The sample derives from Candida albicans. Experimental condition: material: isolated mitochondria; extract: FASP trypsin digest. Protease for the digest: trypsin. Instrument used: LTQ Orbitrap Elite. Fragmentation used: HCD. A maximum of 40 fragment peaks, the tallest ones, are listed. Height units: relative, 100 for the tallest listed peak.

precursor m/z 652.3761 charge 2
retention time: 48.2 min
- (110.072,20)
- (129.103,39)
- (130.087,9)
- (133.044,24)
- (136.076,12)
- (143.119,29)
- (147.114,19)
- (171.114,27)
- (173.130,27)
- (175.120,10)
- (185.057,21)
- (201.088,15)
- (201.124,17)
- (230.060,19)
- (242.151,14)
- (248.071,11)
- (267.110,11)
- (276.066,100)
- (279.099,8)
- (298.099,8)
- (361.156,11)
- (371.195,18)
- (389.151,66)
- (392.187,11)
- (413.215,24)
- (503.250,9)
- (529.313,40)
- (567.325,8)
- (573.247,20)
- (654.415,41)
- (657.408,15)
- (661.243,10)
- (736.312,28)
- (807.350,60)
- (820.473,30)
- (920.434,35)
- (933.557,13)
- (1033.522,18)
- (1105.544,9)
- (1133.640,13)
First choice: AVAEIYKPISGR
Confidence: confident
Also possible: none in contention
Modified residues: none | Monoisotopic mass: 1302.7296 Da | Precursor mass error: +6.2 ppm | Explained intensity: 25% | Bond coverage: 7 of 11 | Species: Candida albicans
Ion assignments: {"175.120": "y1", "529.313": "y5", "657.408": "y6", "820.473": "y7", "933.557": "y8", "1133.640": "y10", "567.325": "y10^2+", "171.114": "b2", "242.151": "b3", "371.195": "b4", "143.119": "a2", "136.076": "imm Y"}